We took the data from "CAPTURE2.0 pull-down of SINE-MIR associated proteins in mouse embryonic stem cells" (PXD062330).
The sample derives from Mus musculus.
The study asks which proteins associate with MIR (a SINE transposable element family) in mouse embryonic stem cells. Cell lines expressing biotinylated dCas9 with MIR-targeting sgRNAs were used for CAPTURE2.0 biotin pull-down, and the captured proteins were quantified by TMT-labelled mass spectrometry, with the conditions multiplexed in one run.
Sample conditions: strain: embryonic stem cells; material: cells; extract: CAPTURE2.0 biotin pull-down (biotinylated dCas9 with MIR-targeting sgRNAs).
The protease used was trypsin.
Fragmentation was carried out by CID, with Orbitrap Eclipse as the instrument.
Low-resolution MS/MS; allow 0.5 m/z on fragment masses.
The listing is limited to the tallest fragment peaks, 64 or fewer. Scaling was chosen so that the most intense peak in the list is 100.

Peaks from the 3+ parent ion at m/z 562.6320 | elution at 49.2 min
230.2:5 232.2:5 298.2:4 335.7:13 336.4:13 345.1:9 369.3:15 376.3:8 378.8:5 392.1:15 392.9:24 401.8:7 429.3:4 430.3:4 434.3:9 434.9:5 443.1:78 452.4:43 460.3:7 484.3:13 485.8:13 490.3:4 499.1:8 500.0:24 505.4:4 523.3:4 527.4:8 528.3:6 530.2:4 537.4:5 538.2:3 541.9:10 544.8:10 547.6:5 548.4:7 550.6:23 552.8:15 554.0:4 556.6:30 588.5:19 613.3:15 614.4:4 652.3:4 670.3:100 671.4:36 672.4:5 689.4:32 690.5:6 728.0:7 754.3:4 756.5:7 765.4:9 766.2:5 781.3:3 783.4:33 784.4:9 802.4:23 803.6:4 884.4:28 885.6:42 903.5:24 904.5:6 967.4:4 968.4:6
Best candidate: (tmt)-VMQTLTLGEDHGR 99%
Intensity explained: 65% | Cleavages seen: 11 of 12 | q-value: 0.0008 | Species: Mus musculus | Precursor neutral mass: 1684.874 Da | Residues whose order the peaks leave open: V1-M2
Interpreted peaks:
230.2 5 ?
232.2 5 y2
298.2 4 ?
335.7 13 y6++
336.4 13 ?
345.1 9 ?
369.3 15 y3
376.3 8 ?
378.8 5 ?
392.1 15 y7++
392.9 24 ?
401.8 7 ?
429.3 4 ?
430.3 4 ?
434.3 9 ?
434.9 5 ?
443.1 78 y8++
452.4 43 b6++
460.3 7 b2
484.3 13 y4
485.8 13 ?
490.3 4 ?
499.1 8 y9++
500.0 24 ?
505.4 4 ?
523.3 4 ?
527.4 8 ?
528.3 6 ?
530.2 4 ?
537.4 5 b8++
538.2 3 ?
541.9 10 ?
544.8 10 ?
547.6 5 ?
548.4 7 ?
550.6 23 ?
552.8 15 ?
554.0 4 ?
556.6 30 precursor-H2O+++
588.5 19 b3
613.3 15 y5
614.4 4 y5 isotope
652.3 4 ?
670.3 100 y6
671.4 36 y6 isotope
672.4 5 ?
689.4 32 b4
690.5 6 b4 isotope
728.0 7 b11++
754.3 4 ?
756.5 7 b12++
765.4 9 y7-H2O
766.2 5 y7-H2O isotope
781.3 3 ?
783.4 33 y7
784.4 9 ?
802.4 23 b5
803.6 4 b5 isotope
884.4 28 y8
885.6 42 ?
903.5 24 b6
904.5 6 b6 isotope
967.4 4 ?
968.4 6 ?